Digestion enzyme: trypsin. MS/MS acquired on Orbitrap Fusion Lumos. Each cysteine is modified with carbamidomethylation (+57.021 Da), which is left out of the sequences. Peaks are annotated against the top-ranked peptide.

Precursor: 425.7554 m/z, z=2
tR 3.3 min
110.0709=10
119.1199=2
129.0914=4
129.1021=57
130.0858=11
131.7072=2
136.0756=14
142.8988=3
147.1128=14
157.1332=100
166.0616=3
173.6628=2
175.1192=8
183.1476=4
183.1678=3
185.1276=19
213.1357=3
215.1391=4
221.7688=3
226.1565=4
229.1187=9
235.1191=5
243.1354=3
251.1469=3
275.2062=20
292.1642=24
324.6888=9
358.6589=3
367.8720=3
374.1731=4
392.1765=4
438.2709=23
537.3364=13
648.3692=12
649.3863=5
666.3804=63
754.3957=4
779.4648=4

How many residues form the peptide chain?
It has 7 residues.

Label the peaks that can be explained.
147.1128: y1 +K, 275.2062: y2 +K, 438.2709: y3 +Y, 537.3364: y4 +V, 666.3804: y5 +E, 779.4648: y6 +I, 185.1276: b2 +AI, 129.1021: y1-H2O, 130.0858: y1-NH3, 648.3692: y5-H2O, 324.6888: y5-H2O 2+, 157.1332: a2, 215.1391: int(IE-CO), 229.1187: int(EV), 243.1354: int(IE), 292.1642: int(YK), 136.0756: Imm-Y

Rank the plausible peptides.
AIEVYKK, very high

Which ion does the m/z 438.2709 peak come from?
m/z 438.2709 is assigned as y3, that is, the last 3 residues (YKK), charge 1+.

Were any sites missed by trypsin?
Missed cleavages: 1; C-terminal to K6.